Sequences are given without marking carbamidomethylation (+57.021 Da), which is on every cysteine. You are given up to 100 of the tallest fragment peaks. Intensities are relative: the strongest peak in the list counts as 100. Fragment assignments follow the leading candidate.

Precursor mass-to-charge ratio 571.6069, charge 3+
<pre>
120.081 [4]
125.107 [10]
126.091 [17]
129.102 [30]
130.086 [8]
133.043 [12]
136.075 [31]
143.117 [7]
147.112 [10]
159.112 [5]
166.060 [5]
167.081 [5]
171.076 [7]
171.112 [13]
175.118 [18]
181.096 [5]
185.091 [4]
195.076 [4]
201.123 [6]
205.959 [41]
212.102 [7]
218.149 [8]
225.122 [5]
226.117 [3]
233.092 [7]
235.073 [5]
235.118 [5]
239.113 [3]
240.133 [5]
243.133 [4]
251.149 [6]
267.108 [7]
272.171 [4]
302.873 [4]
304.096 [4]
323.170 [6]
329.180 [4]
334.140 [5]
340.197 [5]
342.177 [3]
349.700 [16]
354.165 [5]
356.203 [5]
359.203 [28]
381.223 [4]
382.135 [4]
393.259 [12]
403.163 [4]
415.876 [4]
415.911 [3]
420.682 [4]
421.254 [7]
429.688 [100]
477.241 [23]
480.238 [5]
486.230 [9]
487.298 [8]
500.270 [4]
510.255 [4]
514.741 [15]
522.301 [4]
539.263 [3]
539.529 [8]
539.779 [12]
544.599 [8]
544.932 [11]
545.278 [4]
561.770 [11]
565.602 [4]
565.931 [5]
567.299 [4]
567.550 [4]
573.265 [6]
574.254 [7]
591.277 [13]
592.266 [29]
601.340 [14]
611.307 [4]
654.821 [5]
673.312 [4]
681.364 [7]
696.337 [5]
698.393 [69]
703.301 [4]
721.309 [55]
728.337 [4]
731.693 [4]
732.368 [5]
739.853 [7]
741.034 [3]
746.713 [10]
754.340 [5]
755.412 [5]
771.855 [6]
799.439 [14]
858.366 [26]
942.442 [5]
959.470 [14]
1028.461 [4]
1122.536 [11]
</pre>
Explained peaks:
| m/z | ion |
|---|---|
| 175.118 | y(1) +R |
| 359.203 | y(3) +PS |
| 487.298 | y(4) +K |
| 601.340 | y(5) +N |
| 698.393 | y(6) +P |
| 349.700 | y(6)++ |
| 799.439 | y(7) +T |
| 959.470 | y(8) +C |
| 480.238 | y(8)++ |
| 1122.536 | y(9) +Y |
| 561.770 | y(9)++ |
| 611.307 | y(10)++ +V |
| 654.821 | y(11)++ +S |
| 728.337 | y(12)++ +M(+15.99) |
| 771.855 | y(13)++ +S |
| 171.112 | b(1) +(+42.01)-K |
| 591.277 | b(5) |
| 754.340 | b(6) +Y |
| 342.177 | y(3)-NH3 |
| 681.364 | y(6)-NH3 |
| 942.442 | y(8)-NH3 |
| 696.337 | y(12)-CH4SO++ |
| 739.853 | y(13)-CH4SO++ |
| 240.133 | b(2)-H2O |
| 573.265 | b(5)-H2O |
| 574.254 | b(5)-NH3 |
| 143.117 | a(1) |
| 565.602 | p-H2O+++ |
| 565.931 | p-NH3+++ |
| 334.140 | internal M(+15.99)SV |
| 340.197 | internal PNK |
| 133.043 | imm C(cam) |
| 136.075 | imm Y |
Hits:
1. (+42.01)-KSM(+15.99)SVYCTPNKPSR [90%]
Mods: acetylation on the N-terminus and oxidation on M3; Formula: C71H117N21O24S2; Matched intensity: 36%; Cleavages seen: 12 of 13; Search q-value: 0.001; Protein: Sarcoplasmic/endoplasmic reticulum calcium ATPase 2 (Atp2a2, O55143); Position in protein: 492-505; Residues the ladder does not order: P12-S13

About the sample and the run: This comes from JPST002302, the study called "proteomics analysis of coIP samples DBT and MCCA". The specimen is from Mus musculus. Co-immunoprecipitation proteomics from mouse hearts to examine interaction partners of BCKDH complex component DBT and of MCCA in wild type versus mitolnc-deficient mice. Specific antibody pull-downs are compared with IgG control pull-downs, with three biological replicates per group, each analysed as several runs. Sample details: genotype: wild type; treatment: anti-MCCA antibody pull-down. The protease used was trypsin. The measurements used Q Exactive as the mass spectrometer and HCD for fragmentation.